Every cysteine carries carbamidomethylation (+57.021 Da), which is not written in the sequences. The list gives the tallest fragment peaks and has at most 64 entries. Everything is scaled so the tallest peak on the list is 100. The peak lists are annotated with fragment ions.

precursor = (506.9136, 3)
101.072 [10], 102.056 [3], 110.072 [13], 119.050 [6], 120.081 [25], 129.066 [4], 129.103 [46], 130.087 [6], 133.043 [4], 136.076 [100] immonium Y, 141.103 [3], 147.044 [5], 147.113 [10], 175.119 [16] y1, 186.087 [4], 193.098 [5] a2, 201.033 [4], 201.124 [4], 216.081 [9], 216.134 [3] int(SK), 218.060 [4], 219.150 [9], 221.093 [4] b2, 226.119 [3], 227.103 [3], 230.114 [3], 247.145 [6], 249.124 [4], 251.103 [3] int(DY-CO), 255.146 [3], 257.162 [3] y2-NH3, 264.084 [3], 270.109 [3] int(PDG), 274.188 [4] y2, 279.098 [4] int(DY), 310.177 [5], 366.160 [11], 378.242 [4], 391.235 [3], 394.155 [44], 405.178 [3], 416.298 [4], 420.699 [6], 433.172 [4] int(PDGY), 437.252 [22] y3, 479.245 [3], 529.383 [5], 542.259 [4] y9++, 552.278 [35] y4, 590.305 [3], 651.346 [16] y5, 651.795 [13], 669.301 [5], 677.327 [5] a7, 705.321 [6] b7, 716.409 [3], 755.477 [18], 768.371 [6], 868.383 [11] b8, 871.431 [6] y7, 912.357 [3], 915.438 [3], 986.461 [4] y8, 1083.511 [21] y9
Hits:
1. YGSKPDGYVDYVR	99%
Modifications: none; Molecular formula: C69H99N17O22; Calculated monoisotopic mass: 1517.7151 Da; Precursor mass error: +2.6 ppm; Intensity explained: 45%; Bonds covered: 10 of 12; Protein match: Glutamate dehydrogenase (LOC116302216, A0A6P8IK58)

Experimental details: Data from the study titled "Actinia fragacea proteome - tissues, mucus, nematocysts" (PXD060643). The sample is from Actinia fragacea. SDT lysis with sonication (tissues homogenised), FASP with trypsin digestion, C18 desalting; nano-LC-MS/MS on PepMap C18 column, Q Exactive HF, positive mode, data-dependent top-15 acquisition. Conditions of this sample: extract: SDT buffer protein extract, trypsin digest. The peptides come from proteins digested with trypsin. Spectra from Q Exactive HF, fragmentation method HCD.